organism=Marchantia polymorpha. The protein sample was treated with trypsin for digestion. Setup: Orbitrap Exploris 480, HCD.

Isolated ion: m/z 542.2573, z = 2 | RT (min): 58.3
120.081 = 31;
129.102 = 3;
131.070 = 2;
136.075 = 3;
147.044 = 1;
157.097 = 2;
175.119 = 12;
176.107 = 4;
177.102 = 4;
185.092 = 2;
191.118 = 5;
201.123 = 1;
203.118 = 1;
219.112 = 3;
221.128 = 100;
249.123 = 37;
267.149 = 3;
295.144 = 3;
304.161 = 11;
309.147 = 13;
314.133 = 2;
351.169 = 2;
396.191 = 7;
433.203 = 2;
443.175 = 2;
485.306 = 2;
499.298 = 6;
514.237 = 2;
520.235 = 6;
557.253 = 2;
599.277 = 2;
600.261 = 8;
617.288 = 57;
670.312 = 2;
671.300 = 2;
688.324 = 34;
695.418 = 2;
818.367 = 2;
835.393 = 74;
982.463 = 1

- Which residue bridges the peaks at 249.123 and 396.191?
  With a residue mass of 147.068, phenylalanine (F) matches the gap of 147.068.

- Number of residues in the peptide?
  Peptide length = 9 residues.

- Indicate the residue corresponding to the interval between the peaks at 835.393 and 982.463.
  Subtraction gives 147.070, which matches the residue mass of phenylalanine (F) (147.068).

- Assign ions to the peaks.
  175.12 -> y1, 304.16 -> y2, 433.20 -> y3, 520.24 -> y4, 617.29 -> y5, 309.15 -> y5^2, 688.32 -> y6, 835.39 -> y7, 982.46 -> y8, 249.12 -> b2, 396.19 -> b3, 599.28 -> y5-H2O, 600.26 -> y5-NH3, 670.31 -> y6-H2O, 671.30 -> y6-NH3, 818.37 -> y7-NH3, 221.13 -> a2, 157.10 -> internal PS-CO, 185.09 -> internal PS, 191.12 -> internal FA-CO, 219.11 -> internal FA, 267.15 -> internal FF-CO, 295.14 -> internal FF, 314.13 -> internal PSE, 443.18 -> internal PSEE, 120.08 -> immonium F

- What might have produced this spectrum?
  {"TFFAPSEER": 0.99}

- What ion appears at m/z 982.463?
  The signal at m/z 982.463 corresponds to y8, namely the last 8 residues (FFAPSEER), charge 1+.

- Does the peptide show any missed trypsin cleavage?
  None present.

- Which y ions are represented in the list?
  y1, y2, y3, y4, y5, y6, y7 and y8.